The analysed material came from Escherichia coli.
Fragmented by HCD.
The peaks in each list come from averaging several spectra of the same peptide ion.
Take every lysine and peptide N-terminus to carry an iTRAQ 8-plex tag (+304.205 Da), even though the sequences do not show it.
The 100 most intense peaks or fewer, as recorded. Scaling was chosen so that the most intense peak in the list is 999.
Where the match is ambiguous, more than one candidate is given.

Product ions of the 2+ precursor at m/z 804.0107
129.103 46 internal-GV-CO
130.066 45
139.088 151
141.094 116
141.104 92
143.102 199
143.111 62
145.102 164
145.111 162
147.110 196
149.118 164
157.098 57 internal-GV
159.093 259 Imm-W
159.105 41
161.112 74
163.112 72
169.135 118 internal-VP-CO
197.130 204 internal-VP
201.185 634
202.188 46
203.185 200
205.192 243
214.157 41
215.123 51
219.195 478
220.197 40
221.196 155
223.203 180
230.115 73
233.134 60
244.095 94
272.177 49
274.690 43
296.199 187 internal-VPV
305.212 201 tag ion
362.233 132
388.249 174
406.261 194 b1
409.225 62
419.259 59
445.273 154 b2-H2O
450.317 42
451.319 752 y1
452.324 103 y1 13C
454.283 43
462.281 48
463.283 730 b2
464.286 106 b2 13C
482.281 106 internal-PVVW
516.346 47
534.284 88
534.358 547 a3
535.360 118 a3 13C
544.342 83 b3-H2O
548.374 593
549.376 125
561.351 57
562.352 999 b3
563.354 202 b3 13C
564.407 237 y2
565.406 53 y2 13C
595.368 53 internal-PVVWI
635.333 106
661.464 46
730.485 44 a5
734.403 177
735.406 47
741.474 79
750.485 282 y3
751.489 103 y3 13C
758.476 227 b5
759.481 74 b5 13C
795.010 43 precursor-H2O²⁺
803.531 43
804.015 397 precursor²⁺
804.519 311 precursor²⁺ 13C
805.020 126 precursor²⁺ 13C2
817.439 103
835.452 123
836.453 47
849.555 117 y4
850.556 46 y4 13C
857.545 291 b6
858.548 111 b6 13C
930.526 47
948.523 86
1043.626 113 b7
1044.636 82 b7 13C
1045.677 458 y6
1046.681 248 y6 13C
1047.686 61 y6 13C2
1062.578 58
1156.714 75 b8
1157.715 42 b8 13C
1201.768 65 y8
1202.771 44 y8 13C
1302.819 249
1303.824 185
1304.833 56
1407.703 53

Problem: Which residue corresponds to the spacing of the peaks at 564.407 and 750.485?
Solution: The gap is 186.078, which matches tryptophan (W), residue mass 186.079.

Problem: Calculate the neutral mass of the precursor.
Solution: Evaluating 2 × (m/z − 1.00728) gives 1606.007 Da.

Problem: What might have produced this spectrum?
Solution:
- TGVPVVWIK: very strong, 99%

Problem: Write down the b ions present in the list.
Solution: b1, b2, b3, b5, b6, b7 and b8.

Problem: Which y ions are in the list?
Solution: y1, y2, y3, y4, y6 and y8.

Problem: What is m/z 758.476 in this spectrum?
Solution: The peak at m/z 758.476 is assigned to b5, which represents the first 5 residues (TGVPV), charge 1+.

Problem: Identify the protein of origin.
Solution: NADH-quinone oxidoreductase subunit C/D (nuoC, P33599), residues 41 to 49.